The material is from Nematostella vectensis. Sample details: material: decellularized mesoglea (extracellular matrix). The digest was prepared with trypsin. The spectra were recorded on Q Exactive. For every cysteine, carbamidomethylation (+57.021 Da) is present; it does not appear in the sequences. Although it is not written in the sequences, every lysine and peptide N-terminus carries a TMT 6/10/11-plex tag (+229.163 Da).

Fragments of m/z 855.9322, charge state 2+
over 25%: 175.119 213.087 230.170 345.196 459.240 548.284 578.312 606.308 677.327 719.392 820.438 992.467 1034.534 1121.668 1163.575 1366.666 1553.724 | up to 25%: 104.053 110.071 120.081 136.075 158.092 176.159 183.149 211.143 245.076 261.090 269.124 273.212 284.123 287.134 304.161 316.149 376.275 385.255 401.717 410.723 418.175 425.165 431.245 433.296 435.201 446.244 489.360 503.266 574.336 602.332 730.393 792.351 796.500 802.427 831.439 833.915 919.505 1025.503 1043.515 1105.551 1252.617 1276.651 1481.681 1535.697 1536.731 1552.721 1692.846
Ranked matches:
#1 DNFLTVDEIMER (99%)
Chemical formula: C71[13C]4H120N17[15N]O25S
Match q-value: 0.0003
From protein: Reticulocalbin-3 (NEMVEDRAFT_v1g138173, A7SYP9)
Order taken from the database: none
Interpreted peaks: y1 (175.12), y2 (304.16), y3 (435.20), y4 (548.28), y5 (677.33), y6 (792.35), y8 (992.47), y9 (1105.55), y10 (1252.62), y11 (1366.67), b1 (345.20), b2 (459.24), b3 (606.31), b4 (719.39), b5 (820.44), b6 (919.51), b7 (1034.53), b8 (1163.58), b9 (1276.65), b11 (1536.73), y1-NH3 (158.09), y2-NH3 (287.13), y3-NH3 (418.18), b5-H2O (802.43), a2 (431.25), a3 (578.31), DE internal (245.08), ME internal (261.09), TVD internal (316.15), immonium M (104.05), immonium F (120.08), tag ion (230.17)